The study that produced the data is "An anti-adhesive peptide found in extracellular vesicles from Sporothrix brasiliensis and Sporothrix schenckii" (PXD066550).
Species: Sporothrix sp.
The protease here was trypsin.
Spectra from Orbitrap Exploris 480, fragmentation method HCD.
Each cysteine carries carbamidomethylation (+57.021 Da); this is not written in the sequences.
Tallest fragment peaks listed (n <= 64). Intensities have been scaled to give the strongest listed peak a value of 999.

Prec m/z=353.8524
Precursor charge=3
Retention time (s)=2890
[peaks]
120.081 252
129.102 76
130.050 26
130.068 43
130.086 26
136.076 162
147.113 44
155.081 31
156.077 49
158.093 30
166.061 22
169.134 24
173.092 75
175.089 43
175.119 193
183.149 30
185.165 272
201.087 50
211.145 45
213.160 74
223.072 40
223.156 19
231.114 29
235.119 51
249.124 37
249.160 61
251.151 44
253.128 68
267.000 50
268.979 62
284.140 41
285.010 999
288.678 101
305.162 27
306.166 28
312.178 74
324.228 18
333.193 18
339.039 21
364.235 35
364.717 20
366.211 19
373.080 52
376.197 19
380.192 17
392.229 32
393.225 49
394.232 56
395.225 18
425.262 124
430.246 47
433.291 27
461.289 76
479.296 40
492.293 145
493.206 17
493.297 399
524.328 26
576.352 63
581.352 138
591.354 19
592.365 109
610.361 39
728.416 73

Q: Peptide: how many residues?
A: Peptide length = 9 residues.

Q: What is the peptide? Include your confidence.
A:
* MAEFGVLHR | 99%

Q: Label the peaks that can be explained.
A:
* 120.081 = imm. F
* 158.093 = y1-NH3+
* 175.089 = a2+
* 175.119 = y1+
* 312.178 = y2+
* 364.717 = y6++
* 425.262 = y3+
* 524.328 = y4+
* 581.352 = y5+
* 728.416 = y6+